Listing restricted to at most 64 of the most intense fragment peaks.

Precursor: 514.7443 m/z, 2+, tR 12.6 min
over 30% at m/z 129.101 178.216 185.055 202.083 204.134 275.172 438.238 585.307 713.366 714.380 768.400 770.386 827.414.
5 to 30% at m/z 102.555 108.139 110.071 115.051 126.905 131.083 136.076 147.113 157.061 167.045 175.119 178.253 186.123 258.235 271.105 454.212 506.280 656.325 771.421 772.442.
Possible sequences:
* SNGGGAFYAGK	0.99
Modifications: none; Elemental formula: C45H65N13O15; Mass error: +1.7 ppm; Explained intensity: 55%; Protein: Uncharacterized protein (I4F81_004361, A0ACC3BUR7); Location: 61-71; Order not fixed by the main ion series: S1-N2, G5-A6
Annotated peaks: y1 (147.113) | y2 (204.134) | y3 (275.172) | y4 (438.238) | y5 (585.307) | y7 (713.366) | y8 (770.386) | y9 (827.414) | b2 (202.083) | y2-H2O (186.123) | b2-NH3 (185.055) | internal GG (115.051) | immonium Y (136.076)

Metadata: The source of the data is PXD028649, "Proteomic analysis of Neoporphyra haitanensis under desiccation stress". The sample was taken from Pyropia haitanensis. Sample conditions: material: thalli; treatment: hydrated (control). Digestion protease: trypsin. Spectra were recorded on Orbitrap Fusion Lumos using HCD fragmentation.